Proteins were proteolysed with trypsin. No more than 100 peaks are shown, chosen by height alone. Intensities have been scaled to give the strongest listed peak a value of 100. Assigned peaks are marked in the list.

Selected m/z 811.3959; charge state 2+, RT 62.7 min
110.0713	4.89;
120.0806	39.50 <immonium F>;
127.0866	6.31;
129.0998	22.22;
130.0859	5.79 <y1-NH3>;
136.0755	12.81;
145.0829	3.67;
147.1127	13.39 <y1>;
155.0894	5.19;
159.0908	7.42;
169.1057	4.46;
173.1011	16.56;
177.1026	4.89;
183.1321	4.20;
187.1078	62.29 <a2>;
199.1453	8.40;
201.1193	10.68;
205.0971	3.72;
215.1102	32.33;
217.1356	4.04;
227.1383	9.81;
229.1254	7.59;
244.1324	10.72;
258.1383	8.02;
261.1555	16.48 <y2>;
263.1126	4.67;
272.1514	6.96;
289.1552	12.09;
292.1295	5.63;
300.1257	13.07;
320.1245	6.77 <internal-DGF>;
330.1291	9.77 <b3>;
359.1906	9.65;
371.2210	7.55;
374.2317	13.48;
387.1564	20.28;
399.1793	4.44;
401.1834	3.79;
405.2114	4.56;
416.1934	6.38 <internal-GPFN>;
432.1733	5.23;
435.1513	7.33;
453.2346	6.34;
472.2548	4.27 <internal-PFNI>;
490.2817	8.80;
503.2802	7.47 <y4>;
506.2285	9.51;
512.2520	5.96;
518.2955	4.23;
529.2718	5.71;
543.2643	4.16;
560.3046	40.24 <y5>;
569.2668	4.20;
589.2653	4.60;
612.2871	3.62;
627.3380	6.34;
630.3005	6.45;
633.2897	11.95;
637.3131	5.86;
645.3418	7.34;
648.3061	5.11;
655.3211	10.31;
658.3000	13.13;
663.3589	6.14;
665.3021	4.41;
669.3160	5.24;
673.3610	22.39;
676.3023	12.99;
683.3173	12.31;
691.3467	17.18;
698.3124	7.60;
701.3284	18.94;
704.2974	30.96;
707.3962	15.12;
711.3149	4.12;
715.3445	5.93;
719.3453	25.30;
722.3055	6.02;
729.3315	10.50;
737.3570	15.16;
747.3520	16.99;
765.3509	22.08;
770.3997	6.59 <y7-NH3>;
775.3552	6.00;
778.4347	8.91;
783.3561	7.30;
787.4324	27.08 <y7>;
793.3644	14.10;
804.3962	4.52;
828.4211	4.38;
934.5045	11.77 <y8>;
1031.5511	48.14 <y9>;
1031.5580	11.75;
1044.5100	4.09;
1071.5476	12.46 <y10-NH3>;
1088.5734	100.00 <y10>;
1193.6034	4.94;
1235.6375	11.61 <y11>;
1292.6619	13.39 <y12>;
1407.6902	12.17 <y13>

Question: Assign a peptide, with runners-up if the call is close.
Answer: DVDGFGPFNIGELNK
Posterior probability: 0.99

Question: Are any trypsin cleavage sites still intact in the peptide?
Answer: Missed cleavages: none.